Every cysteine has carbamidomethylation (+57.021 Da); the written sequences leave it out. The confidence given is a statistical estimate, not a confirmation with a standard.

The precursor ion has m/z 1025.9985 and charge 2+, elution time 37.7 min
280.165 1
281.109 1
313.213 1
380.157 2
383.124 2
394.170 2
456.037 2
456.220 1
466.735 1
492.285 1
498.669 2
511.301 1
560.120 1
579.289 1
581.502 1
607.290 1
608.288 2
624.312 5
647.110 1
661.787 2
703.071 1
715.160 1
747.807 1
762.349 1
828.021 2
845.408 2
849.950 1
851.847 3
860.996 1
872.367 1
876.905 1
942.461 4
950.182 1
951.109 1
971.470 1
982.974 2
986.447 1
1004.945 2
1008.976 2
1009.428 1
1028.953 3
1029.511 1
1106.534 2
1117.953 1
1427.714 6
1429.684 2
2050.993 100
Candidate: GPAGQVNPPQYPMPAWNAR (60%); alternatively other (40%)
Precursor neutral mass: 2049.982 Da
Peak identities:
2050.993,parent+
1427.714,y12+
624.312,b7+
942.461,y8+
394.170,b5-NH3+
845.408,y7+
607.290,b7-NH3+

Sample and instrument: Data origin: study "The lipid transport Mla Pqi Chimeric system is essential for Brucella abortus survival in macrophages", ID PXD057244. Sample organism: Brucella abortus. Recorded for this sample: material: cell lysate; extract: Strep-tag affinity pull-down of MpcA (MagStrep XT beads). The protease here was trypsin. Spectra from timsTOF Pro.